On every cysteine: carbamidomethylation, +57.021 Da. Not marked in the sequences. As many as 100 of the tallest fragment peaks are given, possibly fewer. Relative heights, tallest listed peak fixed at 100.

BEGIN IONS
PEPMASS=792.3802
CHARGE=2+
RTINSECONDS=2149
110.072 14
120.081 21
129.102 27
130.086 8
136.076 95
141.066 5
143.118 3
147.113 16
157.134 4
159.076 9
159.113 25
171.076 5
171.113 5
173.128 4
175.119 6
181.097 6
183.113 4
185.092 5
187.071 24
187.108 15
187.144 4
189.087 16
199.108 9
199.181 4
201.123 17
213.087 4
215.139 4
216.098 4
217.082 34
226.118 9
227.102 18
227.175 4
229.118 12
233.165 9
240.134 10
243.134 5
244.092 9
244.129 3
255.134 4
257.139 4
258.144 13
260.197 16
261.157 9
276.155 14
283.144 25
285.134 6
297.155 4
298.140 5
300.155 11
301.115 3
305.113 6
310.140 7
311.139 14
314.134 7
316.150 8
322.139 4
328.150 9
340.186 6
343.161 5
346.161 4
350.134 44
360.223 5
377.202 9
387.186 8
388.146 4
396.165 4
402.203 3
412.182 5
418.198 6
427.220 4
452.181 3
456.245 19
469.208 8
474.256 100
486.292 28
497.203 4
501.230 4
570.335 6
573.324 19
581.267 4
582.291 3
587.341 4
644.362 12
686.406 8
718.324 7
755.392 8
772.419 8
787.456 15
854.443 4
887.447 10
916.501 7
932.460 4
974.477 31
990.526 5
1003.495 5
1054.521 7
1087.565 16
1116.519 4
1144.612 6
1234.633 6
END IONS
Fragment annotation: 147.11 y1 +K, 276.16 y2 +E, 377.20 y3 +T, 474.26 y4 +P, 587.34 y5 +L, 644.36 y6 +G, 772.42 y7 +Q, 887.45 y8 +D, 974.48 y9 +S, 1087.57 y10 +L, 1234.63 y11 +F, 187.07 b2 +GE, 350.13 b3 +Y, 497.20 b4 +F, 129.10 y1-H2O, 130.09 y1-NH3, 258.14 y2-H2O, 456.25 y4-H2O, 755.39 y7-NH3, 159.08 a2, 322.14 a3, 469.21 a4, 143.12 int GL-CO, 171.11 int GL, 173.13 int LS-CO, 181.10 int PT-H2O, 183.11 int LS-H2O, 199.11 int PT, 201.12 int LS, 216.10 int DQ-CO, 244.09 int DQ, 283.14 int YF-CO, 298.14 int LSD-H2O, 301.12 int DQG, 310.14 int PTE-H2O, 311.14 int YF, 316.15 int LSD, 328.15 int PTE, 388.15 int SDQG, 120.08 F immonium, 136.08 Y immonium
Likeliest peptide: GEYFLSDQGLPTEK, probability 99%
Mods: none; Monoisotopic mass: 1582.7515 Da; Explained intensity: 58%; Bond coverage: 12 of 13; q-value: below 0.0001; Taxon: Aliivibrio salmonicida
Apparently also in the isolation window: HFESVTDTPEIIATIHGEGYR, charge 3, m/z 791.39; its peaks: 175.12 y1, 285.13 b2, 581.27 y5, 718.32 y6, 932.46 y8, 1003.50 y9

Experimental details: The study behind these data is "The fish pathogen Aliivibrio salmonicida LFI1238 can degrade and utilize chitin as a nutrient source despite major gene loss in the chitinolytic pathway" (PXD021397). In terms of species, the sample is from Aliivibrio salmonicida LFI1238. Sample details: strain: LFI1238; medium: minimal medium with 1% beta-chitin as sole carbon source; time: mid-exponential phase. Digestion enzyme: trypsin. Acquisition: HCD on Q Exactive.